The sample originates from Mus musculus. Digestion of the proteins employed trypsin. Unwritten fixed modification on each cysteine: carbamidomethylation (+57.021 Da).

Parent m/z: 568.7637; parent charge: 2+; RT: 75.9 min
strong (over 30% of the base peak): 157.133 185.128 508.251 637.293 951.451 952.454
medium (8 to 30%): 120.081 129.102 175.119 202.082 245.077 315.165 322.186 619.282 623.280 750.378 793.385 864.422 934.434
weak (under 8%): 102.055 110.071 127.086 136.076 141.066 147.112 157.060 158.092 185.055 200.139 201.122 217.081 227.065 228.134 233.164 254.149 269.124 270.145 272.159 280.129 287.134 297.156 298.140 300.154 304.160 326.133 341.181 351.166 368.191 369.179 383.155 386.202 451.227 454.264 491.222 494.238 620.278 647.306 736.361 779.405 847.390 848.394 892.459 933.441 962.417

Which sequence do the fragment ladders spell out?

The uncharged mass of the precursor at m/z 568.7637 (2+) is 1135.513 Da.

y fragments, read from the C-terminus, starting with one water and one proton (19.018):
y1 175.119: +156.101 = R
y2 322.186: +147.067 = F
y4 494.238: +172.052 = a gap consistent with D + G
y5 623.280: +129.042 = E
y6 736.361: +113.081 = L/I
y7 793.385: +57.024 = G
y8 892.459: +99.074 = V
The gap from the last y ion to the whole peptide (MH+) is 244.06, which corresponds to a gap consistent with D + E

Starting from a proton (1.007), the b series reads from the N-terminus:
b2 245.077: +244.070 = a gap consistent with D + E, or M(+15.99) + P
b ion 962.417: +717.340 = a stretch that the mass alone does not identify
From the last b ion up to MH+ less water: 156.09 = R

Result: (244.070 Da)VGLE(172.052 Da)FR, incomplete where a mass is shown. Mass does not tell L from I, so L stands for either.

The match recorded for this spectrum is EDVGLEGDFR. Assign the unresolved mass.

ED accounts for the 244.070 gap (calc. 244.070).
GD accounts for the 172.052 gap (calc. 172.048).
The whole peptide comes to 1135.515 Da, against 1135.513 measured.

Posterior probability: 0.99
Ion assignments: 102.055 (a1), 120.081 (Imm-F), 158.092 (y1-NH3), 175.119 (y1), 217.081 (a2), 227.065 (b2-H2O), 245.077 (b2), 322.186 (y2), 326.133 (b3-H2O), 383.155 (b4-H2O), 494.238 (y4), 623.280 (y5), 736.361 (y6), 793.385 (y7), 892.459 (y8), 962.417 (b9)
Another precursor seems to contribute: ALSNIEGFER/2 at m/z 568.29, with 185.128 (b2), 272.159 (b3), 304.160 (y2), 386.202 (b4), 508.251 (y4), 637.293 (y5), 750.378 (y6), 864.422 (y7), 951.451 (y8)